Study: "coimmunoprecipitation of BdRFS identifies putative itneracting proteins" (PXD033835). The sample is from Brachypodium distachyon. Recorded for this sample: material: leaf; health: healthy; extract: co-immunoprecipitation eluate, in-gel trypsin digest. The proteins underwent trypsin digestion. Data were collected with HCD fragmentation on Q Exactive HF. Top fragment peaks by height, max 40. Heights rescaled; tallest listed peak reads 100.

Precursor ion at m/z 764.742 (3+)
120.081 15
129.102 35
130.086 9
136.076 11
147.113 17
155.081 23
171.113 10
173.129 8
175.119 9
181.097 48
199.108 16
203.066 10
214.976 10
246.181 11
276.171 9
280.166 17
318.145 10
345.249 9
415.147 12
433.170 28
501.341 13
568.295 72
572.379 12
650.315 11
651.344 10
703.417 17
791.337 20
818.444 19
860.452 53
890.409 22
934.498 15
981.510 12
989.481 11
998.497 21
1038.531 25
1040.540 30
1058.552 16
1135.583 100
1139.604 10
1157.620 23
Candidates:
  FKATDSPLPTVPGYDMAGVVVK | 99%
Chemical formula: C105H166N24O31S; Calculated mass: 2291.1872 Da; Share of listed intensity explained: 82%; Cleavages seen: 14 of 21; Organism: Brachypodium distachyon
Peak labels:
147.113: y1
246.181: y2
345.249: y3
173.129: y3^2
501.341: y5
572.379: y6
703.417: y7
818.444: y8
981.510: y9
1038.531: y10
1135.583: y11
568.295: y11^2
276.171: b2
650.315: b6
860.452: b8
1058.552: b10
1157.620: b11
129.102: y1-H2O
130.086: y1-NH3
1040.540: b10-H2O
1139.604: b11-H2O
155.081: internal PG
171.113: internal PT-CO
181.097: internal PT-H2O
199.108: internal PT
203.066: internal DS
318.145: internal PGY
433.170: internal PGYD
120.081: immonium F
136.076: immonium Y